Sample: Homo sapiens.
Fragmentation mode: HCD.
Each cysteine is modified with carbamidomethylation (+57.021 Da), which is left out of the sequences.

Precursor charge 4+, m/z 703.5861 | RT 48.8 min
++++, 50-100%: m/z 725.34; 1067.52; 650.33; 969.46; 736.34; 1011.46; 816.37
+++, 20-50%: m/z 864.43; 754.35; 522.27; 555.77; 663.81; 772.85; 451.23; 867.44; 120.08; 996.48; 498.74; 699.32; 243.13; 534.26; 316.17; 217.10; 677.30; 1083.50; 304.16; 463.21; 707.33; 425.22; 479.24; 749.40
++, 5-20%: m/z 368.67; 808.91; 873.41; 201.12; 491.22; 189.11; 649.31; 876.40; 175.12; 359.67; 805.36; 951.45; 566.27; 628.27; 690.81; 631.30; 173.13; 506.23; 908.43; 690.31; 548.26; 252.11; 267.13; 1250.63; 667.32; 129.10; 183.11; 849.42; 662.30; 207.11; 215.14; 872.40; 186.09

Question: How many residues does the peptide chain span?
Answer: Peptide length = 25 residues.

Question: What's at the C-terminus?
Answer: Phenylalanine, F.

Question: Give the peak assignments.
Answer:
| m/z | ion |
|---|---|
| 267.13 | y2 |
| 491.22 | y4 |
| 725.34 | y6 |
| 872.40 | y7 |
| 969.46 | y8 |
| 1083.50 | y9 |
| 699.32 | y12++ |
| 772.85 | y13++ |
| 816.37 | y14++ |
| 908.43 | y16++ |
| 252.11 | b2 |
| 479.24 | b4 |
| 566.27 | b5 |
| 667.32 | b6 |
| 754.35 | b7 |
| 867.44 | b8 |
| 996.48 | b9 |
| 498.74 | b9++ |
| 1067.52 | b10 |
| 534.26 | b10++ |
| 707.33 | y6-H2O |
| 951.45 | y8-H2O |
| 662.30 | y11-NH3++ |
| 690.31 | y12-H2O++ |
| 690.81 | y12-NH3++ |
| 548.26 | b5-H2O |
| 649.31 | b6-H2O |
| 736.34 | b7-H2O |
| 368.67 | b7-H2O++ |
| 849.42 | b8-H2O |
| 425.22 | b8-H2O++ |
| 173.13 | internal SL-CO |
| 183.11 | internal SL-H2O |
| 186.09 | internal GQ |
| 201.12 | internal SL |
| 215.14 | internal LE-CO |
| 243.13 | internal LE |
| 463.21 | internal HSHT |
| 120.08 | F immonium |

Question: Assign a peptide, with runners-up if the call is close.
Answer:
1. HNLNSTSLEALSFGQENPFPHSHTF - 99%

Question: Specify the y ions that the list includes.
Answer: y2, y4, y6, y7, y8, y9, y12, y13, y14 and y16.